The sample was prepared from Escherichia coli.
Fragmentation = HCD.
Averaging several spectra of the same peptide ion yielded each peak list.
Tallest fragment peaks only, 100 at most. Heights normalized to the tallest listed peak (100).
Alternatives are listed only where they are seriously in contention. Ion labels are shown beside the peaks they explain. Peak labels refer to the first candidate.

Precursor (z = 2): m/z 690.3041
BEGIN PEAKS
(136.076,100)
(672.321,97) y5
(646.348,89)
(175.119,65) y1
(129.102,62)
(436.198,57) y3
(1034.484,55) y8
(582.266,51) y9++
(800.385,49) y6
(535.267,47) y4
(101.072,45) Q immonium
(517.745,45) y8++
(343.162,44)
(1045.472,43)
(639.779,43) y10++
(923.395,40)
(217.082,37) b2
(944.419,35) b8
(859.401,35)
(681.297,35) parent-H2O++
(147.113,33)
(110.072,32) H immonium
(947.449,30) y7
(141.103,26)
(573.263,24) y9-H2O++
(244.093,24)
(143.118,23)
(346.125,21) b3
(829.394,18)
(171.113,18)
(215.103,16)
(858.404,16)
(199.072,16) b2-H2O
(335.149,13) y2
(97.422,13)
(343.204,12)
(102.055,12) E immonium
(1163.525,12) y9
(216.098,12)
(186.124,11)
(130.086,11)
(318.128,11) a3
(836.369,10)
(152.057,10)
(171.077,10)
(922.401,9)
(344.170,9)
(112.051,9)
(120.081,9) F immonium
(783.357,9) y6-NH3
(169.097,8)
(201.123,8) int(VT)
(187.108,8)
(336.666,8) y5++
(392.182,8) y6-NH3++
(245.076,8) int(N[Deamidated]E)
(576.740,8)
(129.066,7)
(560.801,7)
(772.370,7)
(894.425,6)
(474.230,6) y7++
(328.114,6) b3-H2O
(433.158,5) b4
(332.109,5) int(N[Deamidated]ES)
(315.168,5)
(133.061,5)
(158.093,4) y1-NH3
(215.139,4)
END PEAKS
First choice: TN[Deamidated]ESFQHVTC[Carbamidomethyl]R (99%)
Modifications: deamidation on N2 and carbamidomethylation on C10; Molecular formula: C56H86N18O21S; Calculated mass: 1378.5936 Da; Matched intensity: 54%; Source protein: Quinoprotein glucose dehydrogenase (gcd, P15877); Position in protein: 256-266; Order not shown by the fragments: none